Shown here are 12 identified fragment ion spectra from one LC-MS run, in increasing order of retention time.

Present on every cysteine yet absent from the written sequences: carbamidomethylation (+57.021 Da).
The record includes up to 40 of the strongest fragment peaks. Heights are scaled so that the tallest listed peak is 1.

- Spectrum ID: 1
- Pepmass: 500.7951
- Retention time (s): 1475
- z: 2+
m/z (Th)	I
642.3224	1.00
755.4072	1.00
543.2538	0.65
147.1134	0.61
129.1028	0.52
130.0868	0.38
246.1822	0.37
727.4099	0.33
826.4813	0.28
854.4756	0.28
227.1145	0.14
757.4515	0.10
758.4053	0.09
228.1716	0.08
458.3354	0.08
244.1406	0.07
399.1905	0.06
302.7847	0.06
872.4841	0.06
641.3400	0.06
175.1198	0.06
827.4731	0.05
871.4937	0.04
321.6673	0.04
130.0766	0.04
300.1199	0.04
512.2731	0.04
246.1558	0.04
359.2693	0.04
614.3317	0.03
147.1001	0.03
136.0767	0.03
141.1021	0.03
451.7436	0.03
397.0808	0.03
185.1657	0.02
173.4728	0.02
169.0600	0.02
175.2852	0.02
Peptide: SRPSDVIVK
Assignment confidence: almost certain, 99%
Chemical formula: C43H77N13O14
Explained intensity: 90%
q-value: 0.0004
Measured neutral mass: 999.576 Da
Fragment assignments:
- 147.1134: y1
- 246.1822: y2
- 359.2693: y3
- 458.3354: y4
- 757.4515: y7
- 244.1406: b2
- 543.2538: b5
- 642.3224: b6
- 321.6673: b6^2
- 755.4072: b7
- 854.4756: b8
- 129.1028: y1-H2O
- 130.0868: y1-NH3
- 228.1716: y2-H2O
- 227.1145: b2-NH3
- 614.3317: a6
- 727.4099: a7
- 826.4813: a8
- 300.1199: PSD internal
- 399.1905: PSDV internal
- 512.2731: PSDVI internal

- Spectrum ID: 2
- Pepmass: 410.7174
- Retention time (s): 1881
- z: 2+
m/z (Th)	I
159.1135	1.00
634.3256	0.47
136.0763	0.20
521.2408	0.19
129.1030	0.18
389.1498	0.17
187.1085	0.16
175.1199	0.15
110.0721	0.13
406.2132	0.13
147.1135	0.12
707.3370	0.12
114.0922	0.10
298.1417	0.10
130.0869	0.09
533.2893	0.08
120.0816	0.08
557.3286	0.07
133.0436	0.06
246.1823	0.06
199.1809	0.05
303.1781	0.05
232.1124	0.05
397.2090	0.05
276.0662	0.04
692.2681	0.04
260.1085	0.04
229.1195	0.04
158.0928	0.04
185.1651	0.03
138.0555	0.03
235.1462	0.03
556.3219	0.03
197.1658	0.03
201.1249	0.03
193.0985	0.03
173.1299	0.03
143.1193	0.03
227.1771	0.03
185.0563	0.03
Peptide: SVIDCVK
Assignment confidence: almost certain, 99%
Chemical formula: C34H61N9O12S
Explained intensity: 66%
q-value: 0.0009
Measured neutral mass: 819.420 Da
Fragment assignments:
- 147.1135: y1
- 246.1823: y2
- 406.2132: y3
- 521.2408: y4
- 634.3256: y5
- 187.1085: b2
- 129.1030: y1-H2O
- 130.0869: y1-NH3
- 397.2090: b4-H2O
- 159.1135: a2
- 201.1249: ID-CO internal
- 229.1195: ID internal
- 232.1124: CV-CO internal
- 260.1085: CV internal
- 276.0662: DC internal
- 389.1498: IDC internal
- 133.0436: imm. C(cam)

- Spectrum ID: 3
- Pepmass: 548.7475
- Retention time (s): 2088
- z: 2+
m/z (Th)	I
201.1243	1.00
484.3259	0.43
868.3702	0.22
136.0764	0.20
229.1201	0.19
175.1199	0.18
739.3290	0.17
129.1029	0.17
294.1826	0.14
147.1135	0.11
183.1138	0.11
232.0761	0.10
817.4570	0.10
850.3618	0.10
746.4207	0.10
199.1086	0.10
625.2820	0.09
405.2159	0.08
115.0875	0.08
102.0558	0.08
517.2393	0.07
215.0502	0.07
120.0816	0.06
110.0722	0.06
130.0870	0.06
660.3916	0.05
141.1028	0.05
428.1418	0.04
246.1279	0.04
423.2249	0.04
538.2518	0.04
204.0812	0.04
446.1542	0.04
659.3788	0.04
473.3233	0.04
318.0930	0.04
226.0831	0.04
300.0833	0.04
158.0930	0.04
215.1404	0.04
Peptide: DLENSDEFK
Assignment confidence: almost certain, 99%
Chemical formula: C46H69N11O20
Explained intensity: 55%
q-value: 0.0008
Measured neutral mass: 1095.480 Da
Fragment assignments:
- 147.1135: y1
- 294.1826: y2
- 423.2249: y3
- 538.2518: y4
- 625.2820: y5
- 739.3290: y6
- 868.3702: y7
- 229.1201: b2
- 129.1029: y1-H2O
- 130.0870: y1-NH3
- 405.2159: y3-H2O
- 850.3618: y7-H2O
- 201.1243: a2
- 446.1542: ENSD internal
- 102.0558: imm. E
- 120.0816: imm. F

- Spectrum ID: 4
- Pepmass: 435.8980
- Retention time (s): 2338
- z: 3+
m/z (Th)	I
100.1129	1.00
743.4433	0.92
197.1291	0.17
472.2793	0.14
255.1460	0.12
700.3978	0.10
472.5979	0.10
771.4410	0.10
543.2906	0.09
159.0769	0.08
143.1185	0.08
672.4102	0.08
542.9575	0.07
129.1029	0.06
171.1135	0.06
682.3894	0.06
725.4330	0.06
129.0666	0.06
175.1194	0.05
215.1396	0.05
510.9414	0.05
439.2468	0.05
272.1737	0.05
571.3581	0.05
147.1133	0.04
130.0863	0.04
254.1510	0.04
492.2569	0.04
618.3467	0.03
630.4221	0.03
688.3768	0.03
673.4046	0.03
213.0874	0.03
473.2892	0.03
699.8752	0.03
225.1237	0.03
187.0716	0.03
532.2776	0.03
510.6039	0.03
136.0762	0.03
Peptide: EIDASCIKIEK
Assignment confidence: highly likely, 90%
Chemical formula: C55H96N14O20S
Explained intensity: 8%
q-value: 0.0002
Measured neutral mass: 1304.672 Da
Fragment assignments:
- 147.1133: y1
- 630.4221: y5
- 439.2468: y7^2
- 532.2776: y9^2
- 129.1029: y1-H2O
- 130.0863: y1-NH3
- 225.1237: b2-H2O
- 215.1396: a2

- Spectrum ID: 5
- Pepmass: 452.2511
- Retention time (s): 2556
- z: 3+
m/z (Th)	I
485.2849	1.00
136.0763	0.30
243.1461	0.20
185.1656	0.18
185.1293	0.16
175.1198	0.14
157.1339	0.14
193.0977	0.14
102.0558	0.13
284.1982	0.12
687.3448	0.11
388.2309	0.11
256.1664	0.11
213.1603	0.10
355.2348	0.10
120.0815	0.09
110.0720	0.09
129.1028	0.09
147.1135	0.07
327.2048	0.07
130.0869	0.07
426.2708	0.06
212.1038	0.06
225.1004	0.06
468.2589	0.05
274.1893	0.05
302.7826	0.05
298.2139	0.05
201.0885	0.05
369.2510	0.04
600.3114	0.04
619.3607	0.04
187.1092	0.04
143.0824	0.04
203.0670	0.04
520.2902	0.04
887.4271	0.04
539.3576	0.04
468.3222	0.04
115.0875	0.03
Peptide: VLALAAESDPNVR
Assignment confidence: almost certain, 99%
Chemical formula: C58H99N17O20
Explained intensity: 72%
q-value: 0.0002
Measured neutral mass: 1353.731 Da
Fragment assignments:
- 175.1198: y1
- 274.1893: y2
- 388.2309: y3
- 485.2849: y4
- 243.1461: y4^2
- 600.3114: y5
- 687.3448: y6
- 887.4271: y8
- 213.1603: b2
- 284.1982: b3
- 468.3222: b5
- 539.3576: b6
- 468.2589: y4-NH3
- 185.1656: a2
- 115.0875: AA-CO internal
- 143.0824: AA internal
- 157.1339: LA-CO internal
- 185.1293: LA internal
- 201.0885: AE internal
- 203.0670: SD internal
- 212.1038: PN internal
- 256.1664: ALA internal
- 298.2139: LAL internal
- 327.2048: ALAA internal
- 369.2510: LALA internal
- 102.0558: imm. E

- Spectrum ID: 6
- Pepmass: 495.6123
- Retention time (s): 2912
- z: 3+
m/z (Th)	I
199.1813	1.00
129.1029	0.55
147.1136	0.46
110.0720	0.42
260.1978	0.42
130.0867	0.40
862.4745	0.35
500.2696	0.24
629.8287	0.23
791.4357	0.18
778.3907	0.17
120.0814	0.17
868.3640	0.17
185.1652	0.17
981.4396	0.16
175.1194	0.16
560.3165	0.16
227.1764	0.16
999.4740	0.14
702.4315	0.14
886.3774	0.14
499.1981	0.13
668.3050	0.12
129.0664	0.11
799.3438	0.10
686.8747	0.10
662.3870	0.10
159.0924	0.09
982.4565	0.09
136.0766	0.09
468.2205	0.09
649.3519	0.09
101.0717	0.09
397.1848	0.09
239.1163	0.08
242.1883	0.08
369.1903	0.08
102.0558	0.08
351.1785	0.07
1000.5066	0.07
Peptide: LLGTTHAEAMSILK
Assignment confidence: almost certain, 99%
Chemical formula: C65H113N17O20S
Explained intensity: 62%
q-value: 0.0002
Measured neutral mass: 1483.815 Da
Fragment assignments:
- 147.1136: y1
- 260.1978: y2
- 662.3870: y6
- 791.4357: y7
- 862.4745: y8
- 500.2696: y9^2
- 629.8287: y12^2
- 227.1764: b2
- 129.1029: y1-H2O
- 130.0867: y1-NH3
- 242.1883: y2-H2O
- 199.1813: a2
- 239.1163: TH internal
- 397.1848: GTTH internal
- 102.0558: imm. E
- 110.0720: imm. H

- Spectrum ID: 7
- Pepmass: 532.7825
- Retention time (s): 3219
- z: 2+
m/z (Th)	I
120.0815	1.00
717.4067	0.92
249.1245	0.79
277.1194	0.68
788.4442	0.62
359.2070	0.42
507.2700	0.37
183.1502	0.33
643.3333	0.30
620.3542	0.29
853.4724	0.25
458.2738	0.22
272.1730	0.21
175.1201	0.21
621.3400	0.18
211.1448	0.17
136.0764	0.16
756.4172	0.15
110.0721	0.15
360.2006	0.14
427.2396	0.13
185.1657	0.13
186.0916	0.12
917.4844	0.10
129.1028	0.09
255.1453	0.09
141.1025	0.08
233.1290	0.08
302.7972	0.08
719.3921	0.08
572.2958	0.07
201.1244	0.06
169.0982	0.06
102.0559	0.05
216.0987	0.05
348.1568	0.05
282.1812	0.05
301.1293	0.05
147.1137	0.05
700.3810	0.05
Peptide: FEAPLFNAR
Assignment confidence: almost certain, 99%
Chemical formula: C50H73N13O13
Explained intensity: 70%
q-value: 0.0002
Measured neutral mass: 1063.550 Da
Fragment assignments:
- 175.1201: y1
- 360.2006: y3
- 507.2700: y4
- 620.3542: y5
- 717.4067: y6
- 359.2070: y6^2
- 788.4442: y7
- 917.4844: y8
- 277.1194: b2
- 348.1568: b3
- 700.3810: y6-NH3
- 249.1245: a2
- 141.1025: AP-CO internal
- 169.0982: AP internal
- 183.1502: PL-CO internal
- 211.1448: PL internal
- 282.1812: APL internal
- 102.0559: imm. E
- 120.0815: imm. F

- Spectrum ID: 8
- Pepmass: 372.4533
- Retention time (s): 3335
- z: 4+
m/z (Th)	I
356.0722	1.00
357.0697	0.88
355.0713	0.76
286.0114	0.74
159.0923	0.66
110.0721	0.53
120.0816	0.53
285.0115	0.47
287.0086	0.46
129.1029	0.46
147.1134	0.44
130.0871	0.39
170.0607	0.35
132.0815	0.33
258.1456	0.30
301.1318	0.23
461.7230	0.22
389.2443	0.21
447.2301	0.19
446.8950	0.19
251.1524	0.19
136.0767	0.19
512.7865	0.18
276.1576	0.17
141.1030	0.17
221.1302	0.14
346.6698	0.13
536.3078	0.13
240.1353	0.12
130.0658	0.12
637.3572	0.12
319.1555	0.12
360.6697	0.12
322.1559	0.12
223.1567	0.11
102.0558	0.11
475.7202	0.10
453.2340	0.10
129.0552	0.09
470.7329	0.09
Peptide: LWYHLHTFLEK
Assignment confidence: almost certain, 99%
Chemical formula: C74H103N17O16
Explained intensity: 38%
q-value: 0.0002
Measured neutral mass: 1485.784 Da
Fragment assignments:
- 147.1134: y1
- 276.1576: y2
- 389.2443: y3
- 536.3078: y4
- 637.3572: y5
- 512.7865: y8^2
- 129.1029: y1-H2O
- 130.0871: y1-NH3
- 258.1456: y2-H2O
- 130.0658: y2-NH3^2
- 102.0558: imm. E
- 110.0721: imm. H
- 120.0816: imm. F
- 136.0767: imm. Y
- 159.0923: imm. W

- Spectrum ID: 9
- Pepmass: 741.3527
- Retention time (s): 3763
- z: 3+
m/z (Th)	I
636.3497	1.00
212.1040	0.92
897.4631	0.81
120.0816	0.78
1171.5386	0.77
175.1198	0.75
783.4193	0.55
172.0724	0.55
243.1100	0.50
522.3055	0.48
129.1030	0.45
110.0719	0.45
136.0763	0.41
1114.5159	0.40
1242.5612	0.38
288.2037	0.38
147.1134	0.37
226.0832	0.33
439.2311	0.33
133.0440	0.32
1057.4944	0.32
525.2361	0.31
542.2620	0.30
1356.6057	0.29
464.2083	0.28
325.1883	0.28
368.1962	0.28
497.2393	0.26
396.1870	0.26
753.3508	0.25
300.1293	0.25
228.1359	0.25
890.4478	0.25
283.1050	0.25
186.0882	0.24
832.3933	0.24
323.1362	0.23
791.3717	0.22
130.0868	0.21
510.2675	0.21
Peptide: NGAGLEPNINAGGCNFNSFLR
Assignment confidence: almost certain, 99%
Chemical formula: C94H144N30O31S
Explained intensity: 75%
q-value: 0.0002
Measured neutral mass: 2221.036 Da
Fragment assignments:
- 175.1198: y1
- 288.2037: y2
- 522.3055: y4
- 636.3497: y5
- 783.4193: y6
- 897.4631: y7
- 1057.4944: y8
- 1114.5159: y9
- 1171.5386: y10
- 172.0724: b2
- 243.1100: b3
- 300.1293: b4
- 542.2620: b6
- 753.3508: b8
- 832.3933: y15-NH3^2
- 226.0832: b3-NH3
- 283.1050: b4-NH3
- 396.1870: b5-NH3
- 525.2361: b6-NH3
- 186.0882: NA internal
- 212.1040: PN internal
- 228.1359: NI internal
- 325.1883: PNI internal
- 439.2311: PNIN internal
- 510.2675: PNINA internal
- 120.0816: imm. F
- 133.0440: imm. C(cam)

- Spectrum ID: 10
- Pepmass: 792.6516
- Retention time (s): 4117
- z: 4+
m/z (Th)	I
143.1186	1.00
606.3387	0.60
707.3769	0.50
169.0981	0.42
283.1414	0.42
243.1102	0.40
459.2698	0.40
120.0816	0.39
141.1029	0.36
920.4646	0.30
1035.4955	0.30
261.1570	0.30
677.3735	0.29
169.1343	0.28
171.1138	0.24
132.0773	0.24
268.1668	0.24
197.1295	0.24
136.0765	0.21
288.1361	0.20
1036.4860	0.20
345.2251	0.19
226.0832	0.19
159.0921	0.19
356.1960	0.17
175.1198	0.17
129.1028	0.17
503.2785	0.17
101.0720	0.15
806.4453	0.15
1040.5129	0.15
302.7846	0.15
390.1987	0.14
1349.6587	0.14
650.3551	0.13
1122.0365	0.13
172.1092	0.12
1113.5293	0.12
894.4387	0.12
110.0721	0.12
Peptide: GLNQLTWLYLDHNHISNIDENAFNGIR
Assignment confidence: highly likely, 90%
Chemical formula: C141H211N41O43
Explained intensity: 53%
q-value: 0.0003
Measured neutral mass: 3166.577 Da
Fragment assignments:
- 175.1198: y1
- 345.2251: y3
- 459.2698: y4
- 606.3387: y5
- 677.3735: y6
- 920.4646: y8
- 1035.4955: y9
- 1349.6587: y12
- 171.1138: b2
- 143.1186: a2
- 243.1102: NQ internal
- 288.1361: TW internal
- 356.1960: LNQ internal
- 101.0720: imm. Q
- 110.0721: imm. H
- 120.0816: imm. F
- 136.0765: imm. Y
- 159.0921: imm. W

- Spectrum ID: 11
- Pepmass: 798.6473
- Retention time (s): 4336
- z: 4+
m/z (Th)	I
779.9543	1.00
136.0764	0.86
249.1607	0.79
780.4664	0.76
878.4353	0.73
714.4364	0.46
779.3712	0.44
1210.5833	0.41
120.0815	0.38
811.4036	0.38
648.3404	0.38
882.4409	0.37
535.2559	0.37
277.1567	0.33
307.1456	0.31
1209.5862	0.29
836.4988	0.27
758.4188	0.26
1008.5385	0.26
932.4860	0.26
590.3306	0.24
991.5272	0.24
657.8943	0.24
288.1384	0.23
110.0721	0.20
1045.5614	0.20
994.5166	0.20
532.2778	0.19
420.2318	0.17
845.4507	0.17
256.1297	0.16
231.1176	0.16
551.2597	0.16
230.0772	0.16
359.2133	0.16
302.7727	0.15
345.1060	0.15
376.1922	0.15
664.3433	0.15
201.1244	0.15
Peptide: YLSSVPSNFIGHLQSLTFNGM(ox)AYIDLCK
Assignment confidence: highly likely, 90%
Chemical formula: C144H219N35O43S2
Explained intensity: 37%
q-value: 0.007
Measured neutral mass: 3190.560 Da
Fragment assignments:
- 307.1456: y2
- 420.2318: y3
- 535.2559: y4
- 648.3404: y5
- 811.4036: y6
- 882.4409: y7
- 277.1567: b2
- 532.2778: b5-H2O
- 249.1607: a2
- 110.0721: imm. H
- 120.0815: imm. F
- 136.0764: imm. Y

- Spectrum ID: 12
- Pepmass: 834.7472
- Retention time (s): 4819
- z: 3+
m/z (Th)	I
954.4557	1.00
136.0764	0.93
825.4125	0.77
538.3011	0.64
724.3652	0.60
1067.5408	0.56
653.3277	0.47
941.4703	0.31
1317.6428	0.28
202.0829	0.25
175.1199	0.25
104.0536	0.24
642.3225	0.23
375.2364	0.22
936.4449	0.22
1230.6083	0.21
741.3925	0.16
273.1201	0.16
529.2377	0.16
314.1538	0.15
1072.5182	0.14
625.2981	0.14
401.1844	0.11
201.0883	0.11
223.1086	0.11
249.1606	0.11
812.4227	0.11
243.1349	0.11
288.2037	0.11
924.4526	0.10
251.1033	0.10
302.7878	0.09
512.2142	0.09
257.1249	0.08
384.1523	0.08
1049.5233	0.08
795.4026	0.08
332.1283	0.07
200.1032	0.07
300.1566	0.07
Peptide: SNAQQIVAEMLSYLETADYSIR
Assignment confidence: almost certain, 99%
Chemical formula: C108H172N28O38S
Explained intensity: 95%
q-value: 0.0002
Measured neutral mass: 2501.220 Da
Fragment assignments:
- 175.1199: y1
- 288.2037: y2
- 375.2364: y3
- 538.3011: y4
- 653.3277: y5
- 724.3652: y6
- 825.4125: y7
- 954.4557: y8
- 1067.5408: y9
- 1230.6083: y10
- 1317.6428: y11
- 202.0829: b2
- 273.1201: b3
- 529.2377: b5
- 642.3225: b6
- 741.3925: b7
- 812.4227: b8
- 941.4703: b9
- 1072.5182: b10
- 936.4449: y8-H2O
- 1049.5233: y9-H2O
- 384.1523: b4-NH3
- 512.2142: b5-NH3
- 625.2981: b6-NH3
- 795.4026: b8-NH3
- 924.4526: b9-NH3
- 200.1032: AQ internal
- 201.0883: AE internal
- 223.1086: SY-CO internal
- 243.1349: LE internal
- 251.1033: SY internal
- 257.1249: QQ internal
- 300.1566: VAE internal
- 332.1283: AEM internal
- 104.0536: imm. M
- 136.0764: imm. Y

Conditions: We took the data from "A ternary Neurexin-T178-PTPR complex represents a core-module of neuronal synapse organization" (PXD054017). The study's record names Mus musculus and Rattus norvegicus. enzyme=trypsin. Precursor fragmentation: HCD.